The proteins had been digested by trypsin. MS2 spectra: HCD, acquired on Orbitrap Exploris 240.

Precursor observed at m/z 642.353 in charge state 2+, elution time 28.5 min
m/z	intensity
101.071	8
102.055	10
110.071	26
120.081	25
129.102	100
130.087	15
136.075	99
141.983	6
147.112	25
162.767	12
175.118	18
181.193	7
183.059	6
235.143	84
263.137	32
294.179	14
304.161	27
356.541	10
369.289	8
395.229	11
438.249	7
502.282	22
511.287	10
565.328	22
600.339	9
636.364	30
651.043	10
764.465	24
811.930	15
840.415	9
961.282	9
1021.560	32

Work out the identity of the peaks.
immonium Q 101.071 | immonium E 102.055 | immonium F 120.081 | y1-H2O 129.102 | y1-NH3 130.087 | immonium Y 136.075 | y1 147.112 | a2 235.143 | b2 263.137 | y2 294.179 | y3 395.229 | y8-NH3++ 438.249 | y9-H2O++ 502.282 | y9++ 511.287 | y5 565.328 | y6 636.364 | y7 764.465 | y9 1021.560

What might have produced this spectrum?
YVEQKAGITFK
Est. probability: 99%